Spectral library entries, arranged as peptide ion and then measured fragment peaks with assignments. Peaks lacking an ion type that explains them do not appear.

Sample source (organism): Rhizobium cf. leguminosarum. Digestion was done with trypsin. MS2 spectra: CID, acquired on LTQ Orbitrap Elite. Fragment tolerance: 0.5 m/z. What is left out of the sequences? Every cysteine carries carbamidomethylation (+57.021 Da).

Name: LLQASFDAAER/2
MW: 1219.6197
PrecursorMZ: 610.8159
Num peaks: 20
355.09 26 b3
375.04 14 y3
426.15 29 b4
429.17 17 y4-NH3
446.17 18 y4
497.65 100 y9 2+
513.20 13 b5
561.19 43 y5
562.17 17 y5 M+1
601.75 66 p-H2O 2+
660.28 56 b6
691.26 13 y6-NH3
708.27 48 y6
709.25 11 y6 M+1
795.32 79 y7
796.29 25 y7 M+1
866.36 91 y8
867.36 31 y8 M+1
994.45 38 y9
995.46 20 y9 M+1
Reliability: confident

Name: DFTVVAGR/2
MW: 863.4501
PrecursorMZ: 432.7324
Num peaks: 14
156.92 4 y1-H2O
231.94 3 y2
234.86 10 a2
262.87 6 b2
302.98 6 y3
363.98 8 b3
402.04 20 y4
423.51 100 p-H2O 2+
445.02 9 b4-H2O
463.09 8 b4
501.11 8 y5
562.16 11 b5
602.19 17 y6
633.11 3 b6
Reliability: confident

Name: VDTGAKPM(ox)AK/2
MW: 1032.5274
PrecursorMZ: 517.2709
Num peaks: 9
214.91 3 b2
410.07 100 y8 2+
462.09 8 y4
467.58 16 y9 2+
508.08 42 p-H2O 2+
590.24 3 y5
718.19 5 y7
819.36 3 y8
820.27 2 y8 M+1
Reliability: confident